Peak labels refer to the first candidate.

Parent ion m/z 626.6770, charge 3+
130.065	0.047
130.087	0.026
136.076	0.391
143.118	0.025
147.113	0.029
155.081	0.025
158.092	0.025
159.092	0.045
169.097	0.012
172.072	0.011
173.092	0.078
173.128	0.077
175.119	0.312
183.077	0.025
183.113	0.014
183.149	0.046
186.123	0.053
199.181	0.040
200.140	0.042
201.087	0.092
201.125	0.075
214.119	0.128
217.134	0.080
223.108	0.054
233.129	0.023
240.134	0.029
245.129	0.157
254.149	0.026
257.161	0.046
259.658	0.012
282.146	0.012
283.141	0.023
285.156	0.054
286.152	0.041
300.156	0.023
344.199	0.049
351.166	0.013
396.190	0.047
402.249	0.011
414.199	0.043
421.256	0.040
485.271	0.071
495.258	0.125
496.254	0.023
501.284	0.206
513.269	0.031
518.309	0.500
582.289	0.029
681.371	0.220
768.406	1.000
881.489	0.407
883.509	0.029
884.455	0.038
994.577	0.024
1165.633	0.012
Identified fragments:
136.076 → imm(Y)
158.092 → y1-NH3
172.072 → int GN
173.092 → a2
173.128 → int SL-CO
175.119 → y1
183.077 → b2-H2O
183.113 → int SL-H2O
186.123 → int VN-CO
201.087 → b2
201.125 → int SL
214.119 → int VN
217.134 → int PF-CO
245.129 → int PF
257.161 → y2-NH3
259.658 → y4(2+)
282.146 → b3-H2O
285.156 → int AVN
300.156 → b3
344.199 → int PFV
396.190 → b4-H2O
414.199 → b4
421.256 → y3
485.271 → a5
495.258 → b5-H2O
501.284 → y4-NH3
513.269 → b5
518.309 → y4
582.289 → b6-H2O
681.371 → y5
768.406 → y6
881.489 → y7
884.455 → b9
994.577 → y8
1165.633 → y10
Rank 1: EAVNVSLGNLLSYPFVR, high, 99%
Formula: C86H136N22O25
Calculated mass: 1877.0047 Da
Mass error: +2.4 ppm
Explained intensity: 88%
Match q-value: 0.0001

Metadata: Material from Arabidopsis thaliana was analysed. Experimental condition: strain: Col-0; material: roots; treatment: naphthyl acetic acid; dose: 5 µM; time: 3 days after treatment (17 days growth); medium: 0.3x Murashige and Skoog, 1% sucrose, liquid; extract: anti-GFP co-immunoprecipitation of crosslinked microsomes. Protease used: trypsin. For these measurements the instrument was Q Exactive.